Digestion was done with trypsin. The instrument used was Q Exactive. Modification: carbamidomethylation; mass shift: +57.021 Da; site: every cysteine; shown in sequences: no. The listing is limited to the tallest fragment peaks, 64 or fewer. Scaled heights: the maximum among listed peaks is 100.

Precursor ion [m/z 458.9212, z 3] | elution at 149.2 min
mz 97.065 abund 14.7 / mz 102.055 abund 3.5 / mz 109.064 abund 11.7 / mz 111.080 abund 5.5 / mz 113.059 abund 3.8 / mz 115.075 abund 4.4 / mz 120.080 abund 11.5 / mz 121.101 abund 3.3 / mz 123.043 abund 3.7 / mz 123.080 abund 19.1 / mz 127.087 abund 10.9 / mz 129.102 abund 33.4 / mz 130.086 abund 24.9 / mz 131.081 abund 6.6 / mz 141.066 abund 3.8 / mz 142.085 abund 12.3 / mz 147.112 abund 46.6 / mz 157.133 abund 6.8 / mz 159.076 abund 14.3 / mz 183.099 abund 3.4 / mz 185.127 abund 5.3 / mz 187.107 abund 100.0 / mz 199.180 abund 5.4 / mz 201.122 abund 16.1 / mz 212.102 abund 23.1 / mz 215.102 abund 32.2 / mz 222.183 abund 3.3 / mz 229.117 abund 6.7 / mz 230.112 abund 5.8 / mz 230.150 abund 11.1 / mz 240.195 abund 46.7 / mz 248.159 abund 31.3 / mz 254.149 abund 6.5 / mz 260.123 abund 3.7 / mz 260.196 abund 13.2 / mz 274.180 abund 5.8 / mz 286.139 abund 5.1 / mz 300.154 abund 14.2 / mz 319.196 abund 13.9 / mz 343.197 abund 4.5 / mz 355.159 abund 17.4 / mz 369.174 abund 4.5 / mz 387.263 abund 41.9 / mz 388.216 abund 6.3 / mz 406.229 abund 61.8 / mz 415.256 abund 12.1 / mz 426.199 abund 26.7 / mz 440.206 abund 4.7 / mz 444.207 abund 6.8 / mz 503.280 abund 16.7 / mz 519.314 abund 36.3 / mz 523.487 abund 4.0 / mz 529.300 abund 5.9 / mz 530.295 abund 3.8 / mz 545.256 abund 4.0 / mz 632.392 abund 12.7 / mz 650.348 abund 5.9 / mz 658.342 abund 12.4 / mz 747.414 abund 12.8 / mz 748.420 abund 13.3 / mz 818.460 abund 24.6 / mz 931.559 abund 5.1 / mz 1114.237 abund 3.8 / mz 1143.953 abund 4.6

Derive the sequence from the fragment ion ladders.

The precursor, m/z 458.9212 with charge state 3+, has neutral mass 1373.742 Da.

y ladder, read from the C-terminal end, beginning with water plus a proton (19.018):
y1 147.112: +128.094 = K
y2 248.159: +101.047 = T
y3 319.196: +71.037 = A
y4 406.229: +87.033 = S
y5 519.314: +113.085 = L/I
y6 632.392: +113.078 = L/I
y7 747.414: +115.022 = D
y8 818.460: +71.046 = A
Subtract the last y ion from the whole peptide (MH+): 556.29 = a gap of unknown composition

For the b series, read from the N-terminus and start from a proton (1.007):
b2 215.102: +214.095 = tentatively D + V, order unknown
b3 286.139: +71.037 = A
b5 444.207: +158.068 = tentatively A + S, or G + T, order unknown

The complement of y 818.460 lies 113.09 from b 444.207: L/I

That gives {214.095}A{158.068}LADLLSATK; these steps do not settle the rest. Leu and Ile weigh the same, so both are written L.

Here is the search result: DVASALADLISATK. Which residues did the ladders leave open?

Gap 214.095 -> DV (214.095)
Gap 158.068 -> SA (158.069)
Total: 1373.740 Da calculated, 1373.742 Da from the precursor.

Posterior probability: 99%
Annotated peaks: 147.112 (y1) | 248.159 (y2) | 319.196 (y3) | 406.229 (y4) | 519.314 (y5) | 632.392 (y6) | 747.414 (y7) | 818.460 (y8) | 215.102 (b2) | 286.139 (b3) | 444.207 (b5) | 129.102 (y1-H2O) | 130.086 (y1-NH3) | 230.150 (y2-H2O) | 388.216 (y4-H2O) | 355.159 (b4-H2O) | 426.199 (b5-H2O) | 187.107 (a2) | 131.081 (int. AS-CO) | 141.066 (int. AS-H2O) | 157.133 (int. AL-CO) | 159.076 (int. AS) | 185.127 (int. AL) | 201.122 (int. IS) | 212.102 (int. ASA-H2O) | 229.117 (int. DL) | 230.112 (int. ASA) | 260.123 (int. SAT) | 300.154 (int. LAD) | 343.197 (int. ASAL)